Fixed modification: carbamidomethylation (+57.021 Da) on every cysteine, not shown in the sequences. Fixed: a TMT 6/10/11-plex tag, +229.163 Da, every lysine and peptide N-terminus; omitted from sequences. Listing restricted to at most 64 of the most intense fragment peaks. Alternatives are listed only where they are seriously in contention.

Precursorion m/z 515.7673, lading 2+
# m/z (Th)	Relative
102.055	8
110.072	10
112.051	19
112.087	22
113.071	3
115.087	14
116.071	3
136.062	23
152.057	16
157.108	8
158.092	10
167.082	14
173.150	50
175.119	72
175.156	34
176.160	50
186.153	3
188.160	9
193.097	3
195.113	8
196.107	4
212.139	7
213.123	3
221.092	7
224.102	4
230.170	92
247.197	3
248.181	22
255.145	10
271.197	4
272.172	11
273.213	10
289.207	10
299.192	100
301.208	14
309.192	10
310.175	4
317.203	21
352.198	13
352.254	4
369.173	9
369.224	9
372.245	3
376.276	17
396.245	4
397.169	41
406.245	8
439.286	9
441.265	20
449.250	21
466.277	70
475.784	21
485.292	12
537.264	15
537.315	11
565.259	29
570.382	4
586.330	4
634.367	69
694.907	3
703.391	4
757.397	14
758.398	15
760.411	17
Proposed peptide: S[Phospho]PAPPPR (prob. 99%)
Modified residues: phosphorylation on S1
Monoisotopic mass: 1029.5211 Da
Precursor mass error: -1.1 ppm
Explained intensity: 44%
Protein's organism: Homo sapiens
Observed mass: 1029.520 Da
Stretches of unproven order: none
Matched peaks:
y1 175.12
y2 272.17
y3 369.22
y4 466.28
y5 537.32
y6 634.37
b1 397.17
b3 565.26
y1-H2O 157.11
y1-NH3 158.09
y2-NH3 255.15
y3-NH3 352.20
y4-NH3 449.25
b2-H3PO4 396.25
a1 369.17
a3 537.26
imm. R-NH3 112.09
tag ion 230.17

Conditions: organism=Homo sapiens. Sample details: strain: MCF-7; material: cells; mixed conditions: estrogen; estrogen plus rapamycin. Which instrument? Q Exactive.